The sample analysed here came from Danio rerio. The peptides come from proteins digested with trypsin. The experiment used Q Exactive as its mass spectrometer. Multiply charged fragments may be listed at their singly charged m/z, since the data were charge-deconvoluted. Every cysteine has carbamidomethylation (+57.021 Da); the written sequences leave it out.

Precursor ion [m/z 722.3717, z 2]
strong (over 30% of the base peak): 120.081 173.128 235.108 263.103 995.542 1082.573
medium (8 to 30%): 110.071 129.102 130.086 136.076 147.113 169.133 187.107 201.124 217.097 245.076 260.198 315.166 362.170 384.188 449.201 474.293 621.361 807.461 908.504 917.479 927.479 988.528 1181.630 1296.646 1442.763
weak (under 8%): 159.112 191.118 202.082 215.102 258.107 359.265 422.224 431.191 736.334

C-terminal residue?
K, that is, lysine.

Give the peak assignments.
147.113: y1 | 260.198: y2 | 359.265: y3 | 474.293: y4 | 621.361: y5 | 807.461: y7 | 908.504: y8 | 995.542: y9 | 1082.573: y10 | 1181.630: y11 | 263.103: b2 | 362.170: b3 | 449.201: b4 | 129.102: y1-H2O | 130.086: y1-NH3 | 431.191: b4-H2O | 235.108: a2 | 159.112: int. VS-CO | 187.107: int. VS | 215.102: int. DV | 120.081: immonium F

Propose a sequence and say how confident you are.
FDVSSTSVFDVLK [99%]

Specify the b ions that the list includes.
b2, b3 and b4.

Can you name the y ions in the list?
y1, y2, y3, y4, y5, y7, y8, y9, y10 and y11.

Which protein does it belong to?
Apolipoprotein B-100 (apoba, A0A8N7T7N7), residues 3306 to 3318.